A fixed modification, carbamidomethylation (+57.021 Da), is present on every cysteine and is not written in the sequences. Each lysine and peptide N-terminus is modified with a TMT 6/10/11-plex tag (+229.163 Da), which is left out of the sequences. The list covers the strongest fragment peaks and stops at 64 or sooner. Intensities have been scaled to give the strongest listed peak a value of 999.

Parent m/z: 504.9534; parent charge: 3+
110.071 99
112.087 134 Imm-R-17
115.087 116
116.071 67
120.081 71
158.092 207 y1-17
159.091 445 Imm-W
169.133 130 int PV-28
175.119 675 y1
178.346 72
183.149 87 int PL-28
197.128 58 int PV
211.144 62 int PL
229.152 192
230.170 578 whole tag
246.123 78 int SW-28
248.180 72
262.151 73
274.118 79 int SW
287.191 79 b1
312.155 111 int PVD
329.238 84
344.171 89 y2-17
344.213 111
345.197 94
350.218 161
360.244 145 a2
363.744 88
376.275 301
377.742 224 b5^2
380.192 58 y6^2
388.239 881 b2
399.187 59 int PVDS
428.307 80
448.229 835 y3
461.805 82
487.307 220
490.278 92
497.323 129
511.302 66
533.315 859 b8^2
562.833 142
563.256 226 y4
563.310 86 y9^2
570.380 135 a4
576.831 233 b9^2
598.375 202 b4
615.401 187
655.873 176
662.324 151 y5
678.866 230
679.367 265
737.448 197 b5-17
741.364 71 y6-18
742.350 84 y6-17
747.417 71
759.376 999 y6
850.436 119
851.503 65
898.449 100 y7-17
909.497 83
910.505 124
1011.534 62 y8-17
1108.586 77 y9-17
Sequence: GTPLRPVDSWR
P(correct): 99%
Modified residues: only the fixed ones | Chemical formula: C65[13C]4H110N19[15N]O18 | Monoisotopic mass: 1511.8412 Da | Precursor mass error: -1.8 ppm | From protein: [F-actin]-monooxygenase MICAL2 (MICAL2, O94851) | Residues: 623-633 | Order not fixed by the main ion series: P3-L4

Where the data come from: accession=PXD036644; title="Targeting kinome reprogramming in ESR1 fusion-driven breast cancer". Species in the dataset: Homo sapiens and Mus musculus. Conditions of this sample: material: patient-derived xenograft tumor; clinical group: ER-positive breast cancer; fraction: 04. Digestion protease: trypsin. Instrument: LTQ Orbitrap; fragmentation: HCD.